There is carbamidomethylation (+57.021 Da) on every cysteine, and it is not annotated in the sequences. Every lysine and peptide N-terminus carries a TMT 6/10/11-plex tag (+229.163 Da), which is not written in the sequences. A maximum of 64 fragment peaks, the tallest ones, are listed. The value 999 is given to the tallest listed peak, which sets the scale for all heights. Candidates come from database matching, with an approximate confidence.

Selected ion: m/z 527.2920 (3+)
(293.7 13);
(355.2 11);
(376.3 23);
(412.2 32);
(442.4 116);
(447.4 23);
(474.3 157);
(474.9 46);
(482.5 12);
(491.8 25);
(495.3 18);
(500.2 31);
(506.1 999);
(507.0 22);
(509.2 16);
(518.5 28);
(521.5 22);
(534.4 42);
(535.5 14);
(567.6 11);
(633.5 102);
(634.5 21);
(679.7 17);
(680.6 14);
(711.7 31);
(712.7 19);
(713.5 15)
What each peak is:
474.3	b6^2
633.5	y4
534.4	y3
500.2	b2
376.3	y1
447.4	y2
521.5	prec-H2O^3
634.5	y4 isotope
535.5	y3 isotope
ID: RNNM(+15.99)ADVSAK (confident)
Elemental formula: C59[13C]8H116N18[15N]2O21S | Calculated monoisotopic mass: 1578.8554 Da | Error: -0.8 ppm | Intensity explained: 23% | Backbone bonds with an ion: 5 of 9 | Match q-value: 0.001 | Source protein: RUS family member 1 (Rusf1, Q91W34) | Taxon: Mus musculus | Measured neutral mass: 1578.854 Da

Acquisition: Taxonomy: Mus musculus. Digestion was done with trypsin. Fragment spectra were generated by CID and measured on Orbitrap Fusion Lumos. Fragment tolerance: 0.5 m/z.